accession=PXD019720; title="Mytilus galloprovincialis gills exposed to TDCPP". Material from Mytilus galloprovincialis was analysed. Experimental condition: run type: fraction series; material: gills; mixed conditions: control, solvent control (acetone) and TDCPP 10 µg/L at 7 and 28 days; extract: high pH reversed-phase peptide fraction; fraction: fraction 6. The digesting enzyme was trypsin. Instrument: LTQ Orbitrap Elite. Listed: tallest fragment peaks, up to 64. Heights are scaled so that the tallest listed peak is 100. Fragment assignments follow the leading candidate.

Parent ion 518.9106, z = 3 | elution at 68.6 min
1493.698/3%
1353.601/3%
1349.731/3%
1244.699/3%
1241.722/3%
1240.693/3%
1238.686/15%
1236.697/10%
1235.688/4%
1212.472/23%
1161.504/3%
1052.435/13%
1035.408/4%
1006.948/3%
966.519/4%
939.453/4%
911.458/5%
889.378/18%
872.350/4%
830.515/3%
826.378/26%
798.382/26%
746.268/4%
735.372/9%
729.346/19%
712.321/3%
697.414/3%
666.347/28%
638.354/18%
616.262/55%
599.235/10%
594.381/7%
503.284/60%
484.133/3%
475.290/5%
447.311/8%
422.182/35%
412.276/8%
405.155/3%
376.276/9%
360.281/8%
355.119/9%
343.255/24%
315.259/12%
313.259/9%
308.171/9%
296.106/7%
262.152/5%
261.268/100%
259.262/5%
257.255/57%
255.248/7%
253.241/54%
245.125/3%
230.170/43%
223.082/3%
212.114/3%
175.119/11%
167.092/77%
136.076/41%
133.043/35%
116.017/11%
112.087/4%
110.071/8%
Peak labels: [(110.071, "imm H"), (112.087, "imm R-NH3"), (133.043, "imm C(cam)"), (136.076, "imm Y"), (175.119, "y1"), (230.170, "cleaved tag"), (245.125, "y2-NH3"), (262.152, "y2"), (308.171, "int. LH[Carbamidomethyl]"), (315.259, "a1"), (343.255, "b1"), (355.119, "int. H[Carbamidomethyl]C[Carbamidomethyl]"), (405.155, "y3-NH3"), (422.182, "y3"), (475.290, "a2"), (484.133, "int. C[Carbamidomethyl]YC[Carbamidomethyl]"), (503.284, "b2"), (599.235, "y4-NH3"), (616.262, "y4"), (638.354, "a3"), (666.347, "b3"), (712.321, "y5-NH3"), (729.346, "y5"), (798.382, "a4"), (826.378, "b4"), (872.350, "y6-NH3"), (889.378, "y6"), (1035.408, "y7-NH3"), (1052.435, "y7"), (1212.472, "y8")]
Candidate: [TMT6plex]-IC[Carbamidomethyl]YC[Carbamidomethyl]LH[Carbamidomethyl]C[Carbamidomethyl]SR, highly likely, 90%
Mods: a TMT 6/10/11-plex tag on the N-terminus, carbamidomethylation on C2, carbamidomethylation on C4, carbamidomethylation on H6 and carbamidomethylation on C7 | Formula: C61[13C]4H104N19[15N]O18S3 | Calculated monoisotopic mass: 1553.7104 Da | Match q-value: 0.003 | Residues whose order the peaks leave open: none